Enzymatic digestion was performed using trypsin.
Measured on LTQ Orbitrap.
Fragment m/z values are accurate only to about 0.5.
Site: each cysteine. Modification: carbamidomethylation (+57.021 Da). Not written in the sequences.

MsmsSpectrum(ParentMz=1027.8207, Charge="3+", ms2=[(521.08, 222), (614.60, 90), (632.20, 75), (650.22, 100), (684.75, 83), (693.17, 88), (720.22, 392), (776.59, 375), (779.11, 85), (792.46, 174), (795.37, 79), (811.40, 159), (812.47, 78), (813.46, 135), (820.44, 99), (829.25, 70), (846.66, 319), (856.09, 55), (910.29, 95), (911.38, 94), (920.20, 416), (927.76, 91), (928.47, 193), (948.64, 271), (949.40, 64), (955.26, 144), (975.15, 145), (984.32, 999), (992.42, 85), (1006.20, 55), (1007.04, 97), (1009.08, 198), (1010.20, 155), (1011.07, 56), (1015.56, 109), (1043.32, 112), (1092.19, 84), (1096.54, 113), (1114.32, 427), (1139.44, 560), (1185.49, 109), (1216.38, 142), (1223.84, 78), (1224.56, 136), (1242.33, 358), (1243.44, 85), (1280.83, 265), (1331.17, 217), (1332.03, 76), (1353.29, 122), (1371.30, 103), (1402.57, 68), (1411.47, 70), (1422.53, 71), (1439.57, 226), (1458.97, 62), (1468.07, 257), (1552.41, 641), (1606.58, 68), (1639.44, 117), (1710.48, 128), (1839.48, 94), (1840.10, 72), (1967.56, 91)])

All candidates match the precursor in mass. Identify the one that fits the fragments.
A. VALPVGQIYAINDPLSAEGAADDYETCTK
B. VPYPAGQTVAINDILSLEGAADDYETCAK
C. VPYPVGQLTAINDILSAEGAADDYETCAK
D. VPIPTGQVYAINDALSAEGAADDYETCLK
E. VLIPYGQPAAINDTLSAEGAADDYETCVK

Choice D (VPIPTGQVYAINDALSAEGAADDYETCLK).

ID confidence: 99%
Annotated peaks: 521.08 y4, 650.22 y5, 928.47 y7, 1043.32 y8, 1114.32 y9, 1185.49 y10, 1242.33 y11, 1371.30 y12, 693.17 b7, 792.46 b8, 955.26 b9, 1139.44 b11, 684.75 b13^2, 1439.57 b14, 720.22 b14^2, 1552.41 b15, 776.59 b15^2, 820.44 b16^2, 856.09 b17^2, 920.20 b18^2, 948.64 b19^2, 984.32 b20^2, 1216.38 b24^2, 1280.83 b25^2, 1411.47 b27^2, 1468.07 b28^2, 632.20 y5-H2O, 795.37 y6-H2O, 910.29 y7-H2O, 1353.29 y12-H2O, 1422.53 b14-NH3, 811.40 b16-H2O^2, 846.66 b17-H2O^2, 1402.57 b27-H2O^2, 1458.97 b28-H2O^2, 813.46 y6 or y15-NH3^2, 1243.44 y11 iso1